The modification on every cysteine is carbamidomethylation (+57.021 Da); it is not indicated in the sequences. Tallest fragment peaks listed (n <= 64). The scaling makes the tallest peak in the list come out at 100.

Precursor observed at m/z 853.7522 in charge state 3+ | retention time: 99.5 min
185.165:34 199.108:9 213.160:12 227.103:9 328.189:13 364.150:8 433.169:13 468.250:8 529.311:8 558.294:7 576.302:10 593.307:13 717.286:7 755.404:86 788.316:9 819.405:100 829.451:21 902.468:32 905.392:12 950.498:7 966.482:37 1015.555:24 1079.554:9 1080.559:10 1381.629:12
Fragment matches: 819.405 y7, 755.404 y7-CH4SO, 966.482 y8, 185.165 a2, 1015.555 y9-CH4SO, 433.169 int PGYD, 328.189 b3, 593.307 y5, 213.160 b2, 1381.629 b13, 576.302 b5, 1080.559 y9 M+1, 1079.554 y9, 199.108 int TP, 227.103 int PE, 364.150 int DFT, 529.311 y5-CH4SO, 558.294 b5-H2O
Best hit: LVDFTPGYDTNSAVLFPETVAM(ox)R
Estimated probability: 0.90
PTMs: oxidation on M22; Monoisotopic mass: 2558.2363 Da; Precursor error: -0.6 ppm; Explained intensity: 81%; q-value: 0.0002; Neutral mass: 2558.235 Da

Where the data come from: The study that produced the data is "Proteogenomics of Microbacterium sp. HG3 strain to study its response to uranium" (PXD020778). organism=Microbacterium sp. Digestion: trypsin. Data were collected on Q Exactive HF.